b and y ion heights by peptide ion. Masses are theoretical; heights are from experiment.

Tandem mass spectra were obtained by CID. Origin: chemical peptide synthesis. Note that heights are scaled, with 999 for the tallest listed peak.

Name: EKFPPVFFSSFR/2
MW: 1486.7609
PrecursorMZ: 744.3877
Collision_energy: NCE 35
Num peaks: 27
258.145 59 b2
322.187 5 y2
405.213 317 b3
409.219 7 y3
423.231 3 b7^2+
445.232 3 y7^2+
493.758 33 y8^2+
496.251 31 y4
502.266 16 b4
540.282 3 b9^2+
542.285 797 y9^2+
599.319 11 b5
615.819 155 y10^2+
643.320 46 y5
657.332 8 b11^2+
698.387 26 b6
790.388 95 y6
845.456 9 b7
889.457 17 y7
986.509 159 y8
992.524 9 b8
1079.556 3 b9
1083.562 999 y9
1166.588 2 b10
1230.631 288 y10
1313.656 10 b11
1358.726 6 y11

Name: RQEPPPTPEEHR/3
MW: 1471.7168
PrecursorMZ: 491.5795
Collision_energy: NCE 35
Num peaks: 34
143.087 1 b2^2+
156.593 7 y2^2+
175.119 77 y1
207.608 6 b3^2+
221.114 10 y3^2+
256.135 132 b4^2+
285.167 40 b2
285.635 40 y4^2+
304.661 319 b5^2+
312.178 151 y2
334.162 879 y5^2+
353.188 149 b6^2+
403.711 655 b7^2+
414.210 660 b3
433.212 47 y7^2+
441.220 93 y3
452.238 53 b8^2+
481.738 100 y8^2+
511.262 504 b4
516.759 42 b9^2+
530.265 252 y9^2+
570.263 169 y4
581.280 45 b10^2+
608.315 64 b5
649.810 84 b11^2+
658.815 44 y11^2+
667.316 999 y5
768.363 88 y6
806.416 408 b7
865.416 100 y7
903.468 2 b8
962.469 6 y8
1032.511 2 b9
1161.553 3 b10

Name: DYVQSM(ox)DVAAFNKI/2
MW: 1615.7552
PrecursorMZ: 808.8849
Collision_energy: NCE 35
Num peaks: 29
260.197 88 y2
279.098 155 b2
374.240 395 y3
378.166 186 b3
439.243 8 y8^2+
506.225 56 b4
521.308 787 y4
556.276 17 y10^2+
592.345 944 y5
593.257 224 b5
620.306 322 y11^2+
663.382 742 y6
669.840 475 y12^2+
740.292 95 b6
743.338 294 b13^2+
751.371 154 y13^2+
762.451 134 y7
855.319 86 b7
877.478 145 y8
954.387 582 b8
1024.513 154 y9
1025.424 773 b9
1096.462 999 b10
1111.545 491 y10
1239.604 268 y11
1243.530 676 b11
1338.672 39 y12
1357.573 304 b12
1485.668 5 b13

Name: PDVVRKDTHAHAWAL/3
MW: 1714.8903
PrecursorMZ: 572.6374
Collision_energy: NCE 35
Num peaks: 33
203.139 65 y2
213.087 35 b2
284.166 22 b5^2+
299.161 19 y5^2+
312.155 30 b3
348.214 12 b6^2+
389.218 50 y3
403.209 20 y7^2+
405.727 53 b7^2+
411.224 22 b4
453.733 109 y8^2+
456.251 47 b8^2+
460.255 70 y4
511.246 37 y9^2+
524.780 59 b9^2+
597.314 15 y5
628.828 169 b11^2+
653.344 15 y11^2+
664.347 403 b12^2+
668.352 43 y6
695.420 20 b6
702.878 35 y12^2+
752.413 163 y13^2+
757.387 830 b13^2+
792.905 999 b14^2+
805.410 4 y7
810.447 182 b7
906.458 16 y8
911.495 41 b8
1021.485 3 y9
1048.553 4 b9
1119.591 1 b10
1305.681 1 y11

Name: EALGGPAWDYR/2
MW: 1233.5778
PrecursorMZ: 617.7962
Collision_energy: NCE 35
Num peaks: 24
175.119 35 y1
201.087 88 b2
314.171 77 b3
338.182 609 y2
371.193 63 b4
404.193 123 y6^2+
428.214 131 b5
432.704 203 y7^2+
453.209 784 y3
461.214 267 y8^2+
517.756 999 y9^2+
525.267 89 b6
553.275 117 y10^2+
596.304 200 b7
639.289 528 y4
710.326 77 y5
782.383 160 b8
807.378 878 y6
864.400 486 y7
897.410 374 b9
921.421 829 y8
1034.505 135 y9
1060.473 55 b10
1105.542 40 y10

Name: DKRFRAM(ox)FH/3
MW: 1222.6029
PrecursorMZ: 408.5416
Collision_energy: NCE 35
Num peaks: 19
152.076 1 y2^2+
156.077 71 y1
244.129 5 b2
261.112 2 y4^2+
274.153 1 b4^2+
303.145 5 y2
339.163 3 y5^2+
352.204 18 b5^2+
387.722 999 b6^2+
400.230 25 b3
412.697 4 y6^2+
450.181 9 y3
461.240 13 b7^2+
521.218 91 y4
534.774 84 b8^2+
547.299 4 b4
554.795 5 y8^2+
703.400 1 b5
1068.541 1 b8